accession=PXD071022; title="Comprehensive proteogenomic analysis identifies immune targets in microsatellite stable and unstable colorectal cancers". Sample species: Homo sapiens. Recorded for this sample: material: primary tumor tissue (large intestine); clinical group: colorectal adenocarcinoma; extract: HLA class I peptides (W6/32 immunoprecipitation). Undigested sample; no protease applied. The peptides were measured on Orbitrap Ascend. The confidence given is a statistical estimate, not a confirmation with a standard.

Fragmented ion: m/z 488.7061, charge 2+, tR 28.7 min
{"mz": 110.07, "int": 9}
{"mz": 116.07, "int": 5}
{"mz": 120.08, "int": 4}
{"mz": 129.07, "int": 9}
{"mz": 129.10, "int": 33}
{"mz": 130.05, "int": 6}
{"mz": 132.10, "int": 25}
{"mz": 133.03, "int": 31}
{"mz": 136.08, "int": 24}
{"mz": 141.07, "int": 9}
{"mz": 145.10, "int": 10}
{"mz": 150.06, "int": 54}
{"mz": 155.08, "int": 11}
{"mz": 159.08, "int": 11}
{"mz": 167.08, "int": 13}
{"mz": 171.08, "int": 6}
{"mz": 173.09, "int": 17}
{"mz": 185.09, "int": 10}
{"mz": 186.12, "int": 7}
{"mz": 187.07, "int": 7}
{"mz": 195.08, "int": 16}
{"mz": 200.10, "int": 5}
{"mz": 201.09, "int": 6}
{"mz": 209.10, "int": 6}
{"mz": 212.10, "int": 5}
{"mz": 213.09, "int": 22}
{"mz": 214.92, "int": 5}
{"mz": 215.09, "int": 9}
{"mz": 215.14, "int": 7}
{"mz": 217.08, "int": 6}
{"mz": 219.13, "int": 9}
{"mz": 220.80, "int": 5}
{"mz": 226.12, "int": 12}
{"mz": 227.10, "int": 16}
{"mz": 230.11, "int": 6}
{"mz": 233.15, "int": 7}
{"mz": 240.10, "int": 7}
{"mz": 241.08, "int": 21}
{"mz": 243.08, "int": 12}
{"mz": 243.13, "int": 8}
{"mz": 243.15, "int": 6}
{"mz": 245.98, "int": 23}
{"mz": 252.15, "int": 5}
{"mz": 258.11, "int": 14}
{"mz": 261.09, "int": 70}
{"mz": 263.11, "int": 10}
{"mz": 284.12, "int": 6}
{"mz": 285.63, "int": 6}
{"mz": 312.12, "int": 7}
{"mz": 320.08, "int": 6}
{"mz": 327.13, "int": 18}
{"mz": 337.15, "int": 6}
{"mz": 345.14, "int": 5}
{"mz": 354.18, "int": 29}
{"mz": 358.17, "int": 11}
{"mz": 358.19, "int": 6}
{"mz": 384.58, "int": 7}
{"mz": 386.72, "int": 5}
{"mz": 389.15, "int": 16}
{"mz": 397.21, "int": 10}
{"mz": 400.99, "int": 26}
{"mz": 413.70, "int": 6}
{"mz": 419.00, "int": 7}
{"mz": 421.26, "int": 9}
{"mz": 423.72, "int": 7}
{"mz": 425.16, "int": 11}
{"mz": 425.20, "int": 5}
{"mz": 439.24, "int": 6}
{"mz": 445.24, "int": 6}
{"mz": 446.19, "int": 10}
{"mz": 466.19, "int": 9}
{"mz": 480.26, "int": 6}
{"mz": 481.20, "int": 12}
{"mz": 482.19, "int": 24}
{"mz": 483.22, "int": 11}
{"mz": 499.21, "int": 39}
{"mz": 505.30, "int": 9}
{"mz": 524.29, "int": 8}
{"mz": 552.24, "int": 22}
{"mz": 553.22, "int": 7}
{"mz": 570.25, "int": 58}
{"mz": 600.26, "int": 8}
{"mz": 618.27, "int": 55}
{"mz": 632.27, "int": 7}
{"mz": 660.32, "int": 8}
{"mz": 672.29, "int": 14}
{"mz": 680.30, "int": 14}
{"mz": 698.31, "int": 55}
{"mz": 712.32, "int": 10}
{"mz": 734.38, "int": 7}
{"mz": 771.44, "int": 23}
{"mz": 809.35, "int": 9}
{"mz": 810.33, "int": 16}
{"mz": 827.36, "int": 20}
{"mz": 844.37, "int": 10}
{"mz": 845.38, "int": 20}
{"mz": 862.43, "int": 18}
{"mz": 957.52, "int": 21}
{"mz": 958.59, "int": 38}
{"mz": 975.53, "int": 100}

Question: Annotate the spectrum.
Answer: 150.06 y1 +M, 632.27 y6, 230.11 b2 +QT, 345.14 b3 +D, 499.21 b5 +PG, 570.25 b6 +A, 698.31 b7 +Q, 827.36 b8 +E, 261.09 y2-H2O, 389.15 y3-H2O, 212.10 b2-H2O, 213.09 b2-NH3, 327.13 b3-H2O, 425.16 b4-NH3, 481.20 b5-H2O, 482.19 b5-NH3, 552.24 b6-H2O, 553.22 b6-NH3, 680.30 b7-H2O, 810.33 b8-NH3, 226.12 int(PGA), 354.18 int(PGAQ), 483.22 int(PGAQE)

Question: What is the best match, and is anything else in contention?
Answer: QTDPGAQEM (almost certain, 99%)

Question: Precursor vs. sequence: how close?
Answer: Theoretical m/z 488.7057; mass error +0.9 ppm.